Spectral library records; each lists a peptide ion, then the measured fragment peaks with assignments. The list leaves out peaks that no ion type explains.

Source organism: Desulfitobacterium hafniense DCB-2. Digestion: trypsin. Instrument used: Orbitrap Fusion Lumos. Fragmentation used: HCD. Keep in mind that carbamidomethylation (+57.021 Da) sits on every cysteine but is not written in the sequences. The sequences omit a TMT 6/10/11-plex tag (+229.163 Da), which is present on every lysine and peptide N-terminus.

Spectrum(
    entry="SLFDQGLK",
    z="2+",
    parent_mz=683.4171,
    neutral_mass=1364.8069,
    msms=[(120.082, 3, "imm F"), (230.172, 88, "cleaved tag"), (244.095, 2, "int(DQ)"), (289.210, 17, "a1"), (301.117, 3, "int(DQG)"), (317.205, 50, "b1"), (376.279, 43, "y1"), (402.295, 18, "a2"), (412.280, 4, "b2-H2O"), (430.291, 36, "b2"), (489.365, 11, "y2"), (546.386, 32, "y3"), (549.365, 9, "a3"), (577.360, 19, "b3"), (656.435, 7, "y4-H2O"), (657.420, 22, "y4-NH3"), (674.375, 2, "b4-H2O"), (674.413, 4, "precursor-H2O++"), (674.446, 52, "y4"), (674.905, 7, "precursor-NH3++"), (692.388, 100, "b4"), (772.447, 3, "y5-NH3"), (789.474, 26, "y5"), (792.453, 8, "a5"), (820.448, 23, "b5"), (849.474, 2, "a6"), (877.470, 34, "b6"), (936.544, 29, "y6"), (962.560, 12, "a7"), (990.554, 19, "b7"), (1049.629, 16, "y7")]
)
Reliability: very strong

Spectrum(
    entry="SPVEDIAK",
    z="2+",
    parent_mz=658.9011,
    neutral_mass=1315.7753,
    msms=[(230.172, 100, "cleaved tag"), (289.210, 19, "a1"), (317.205, 28, "b1"), (326.174, 4, "int(PVE)"), (376.279, 33, "y1"), (441.201, 13, "int(PVED)"), (447.316, 22, "y2"), (485.333, 5, "a3"), (513.328, 7, "b3"), (560.401, 19, "y3"), (614.376, 3, "a4"), (642.371, 9, "b4"), (649.895, 8, "precursor-H2O++"), (675.430, 12, "y4"), (757.398, 33, "b5"), (804.473, 14, "y5"), (870.483, 10, "b6"), (903.541, 5, "y6"), (941.520, 8, "b7"), (1000.594, 36, "y7")]
)
Reliability: very strong

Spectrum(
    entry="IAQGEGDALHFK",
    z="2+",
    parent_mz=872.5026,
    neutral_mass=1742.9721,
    msms=[(110.072, 14, "imm H"), (230.172, 100, "cleaved tag"), (257.142, 3, "int(HF-CO)"), (285.137, 5, "int(HF)"), (315.262, 29, "a1"), (322.190, 3, "int(ALH)"), (343.258, 30, "b1"), (376.279, 22, "y1"), (386.300, 4, "a2"), (414.295, 20, "b2"), (514.360, 5, "a3"), (523.349, 32, "y2"), (542.355, 13, "b3"), (599.376, 5, "b4"), (660.409, 28, "y3"), (728.421, 8, "b5"), (773.494, 5, "y4"), (785.442, 3, "b6"), (844.531, 8, "y5"), (900.470, 33, "b7"), (959.561, 3, "y6"), (971.507, 19, "b8"), (972.510, 21, "b8 iso1"), (1016.582, 6, "y7"), (1017.586, 7, "y7 iso1"), (1056.600, 5, "a9"), (1084.592, 14, "b9"), (1202.645, 2, "y9"), (1203.647, 8, "b10-H2O"), (1221.656, 4, "b10")]
)
Reliability: very strong